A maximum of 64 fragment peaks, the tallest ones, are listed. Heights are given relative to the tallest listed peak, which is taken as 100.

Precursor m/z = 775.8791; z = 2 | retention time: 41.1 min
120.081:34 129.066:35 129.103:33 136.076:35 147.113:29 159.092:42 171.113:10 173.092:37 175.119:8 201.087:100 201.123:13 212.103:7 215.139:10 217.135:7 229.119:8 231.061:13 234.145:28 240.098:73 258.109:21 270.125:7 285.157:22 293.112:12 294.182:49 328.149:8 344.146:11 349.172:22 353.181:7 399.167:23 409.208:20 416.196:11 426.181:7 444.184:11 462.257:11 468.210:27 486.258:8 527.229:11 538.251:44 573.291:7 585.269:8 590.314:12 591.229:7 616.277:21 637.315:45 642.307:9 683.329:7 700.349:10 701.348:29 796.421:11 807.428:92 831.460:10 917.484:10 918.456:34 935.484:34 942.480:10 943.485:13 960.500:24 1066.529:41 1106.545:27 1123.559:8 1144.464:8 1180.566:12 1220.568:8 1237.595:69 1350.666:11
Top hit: AELGNMQGLVEDFK (99%)
Modifications: none
Theoretical neutral mass: 1549.7446 Da
Intensity explained: 57%
Bonds covered: 11 of 13
Peak labels: imm F 120.081, y1-18 129.103, y1 147.113, int LG 171.113, a2 173.092, b2 201.087, int VE-28 201.123, int VE 229.119, int LGN 285.157, y2 294.182, int VED 344.146, b4-18 353.181, y3 409.208, int LGNM 416.196, b5-17 468.210, y4 538.251, b6 616.277, y5 637.315, y7 807.428, y8-17 918.456, y8 935.484, y9 1066.529, y10 1180.566, y11-17 1220.568, y11 1237.595, y12 1350.666

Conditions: The sample originates from Homo sapiens. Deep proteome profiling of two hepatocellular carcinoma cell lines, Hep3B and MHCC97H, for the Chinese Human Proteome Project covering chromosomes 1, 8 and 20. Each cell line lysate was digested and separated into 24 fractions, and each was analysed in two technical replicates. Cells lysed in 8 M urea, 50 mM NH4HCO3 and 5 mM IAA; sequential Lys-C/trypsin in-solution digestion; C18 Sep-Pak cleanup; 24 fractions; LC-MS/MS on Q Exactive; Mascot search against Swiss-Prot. Sample conditions: run type: fraction series; strain: Hep3B; material: cells; health: hepatocellular carcinoma; method: Q Exactive, data-dependent LC-MS/MS; fraction: fraction 4. Fragmentation = HCD.